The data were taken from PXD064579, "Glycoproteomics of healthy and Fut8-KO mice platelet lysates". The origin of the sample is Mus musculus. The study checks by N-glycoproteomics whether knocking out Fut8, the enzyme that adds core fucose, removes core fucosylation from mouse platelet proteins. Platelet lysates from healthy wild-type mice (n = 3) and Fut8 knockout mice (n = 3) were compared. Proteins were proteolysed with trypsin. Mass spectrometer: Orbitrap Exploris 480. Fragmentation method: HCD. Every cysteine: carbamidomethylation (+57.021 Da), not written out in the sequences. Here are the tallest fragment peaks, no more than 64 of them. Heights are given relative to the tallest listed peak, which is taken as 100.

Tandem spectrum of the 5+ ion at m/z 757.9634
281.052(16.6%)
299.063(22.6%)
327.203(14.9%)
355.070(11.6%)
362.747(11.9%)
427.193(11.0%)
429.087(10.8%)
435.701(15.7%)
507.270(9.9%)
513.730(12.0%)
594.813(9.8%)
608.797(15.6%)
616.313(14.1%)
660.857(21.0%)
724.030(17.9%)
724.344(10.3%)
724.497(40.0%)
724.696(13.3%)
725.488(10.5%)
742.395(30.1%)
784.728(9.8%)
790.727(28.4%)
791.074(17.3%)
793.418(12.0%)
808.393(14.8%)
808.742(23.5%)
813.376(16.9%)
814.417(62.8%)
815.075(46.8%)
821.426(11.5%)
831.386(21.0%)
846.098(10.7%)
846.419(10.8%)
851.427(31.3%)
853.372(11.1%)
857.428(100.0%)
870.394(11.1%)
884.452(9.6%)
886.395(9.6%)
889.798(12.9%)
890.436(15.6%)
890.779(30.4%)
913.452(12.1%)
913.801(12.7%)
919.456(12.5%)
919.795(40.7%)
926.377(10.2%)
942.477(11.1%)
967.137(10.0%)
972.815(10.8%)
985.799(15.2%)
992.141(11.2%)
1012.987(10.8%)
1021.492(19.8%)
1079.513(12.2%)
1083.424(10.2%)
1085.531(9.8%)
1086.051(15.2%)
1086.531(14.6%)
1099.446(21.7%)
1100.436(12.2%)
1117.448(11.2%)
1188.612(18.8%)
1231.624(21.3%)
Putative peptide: VQVQDNEGCSVEATVKDNGNGTYSCSYVPRKPVK
P(correct): 90%
Precursor mass error: +0.6 ppm | Cleavages seen: 14 of 33 | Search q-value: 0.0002 | Taxon: Mus musculus
Identified fragments: 327.203: b3+; 362.747: y6++; 660.857: y11++; 724.030: y19+++; 724.497: y6+; 742.395: y12++; 790.727: y21+++; 813.376: b7+; 814.417: y22+++; 821.426: y14++; 853.372: b8-NH3+; 857.428: y23+++; 870.394: b8+; 890.436: y24+++; 919.456: y25+++; 972.815: y26+++; 1012.987: y18-NH3++; 1021.492: y18++; 1085.531: y19++; 1099.446: b10-H2O+; 1100.436: b10-NH3+; 1117.448: b10+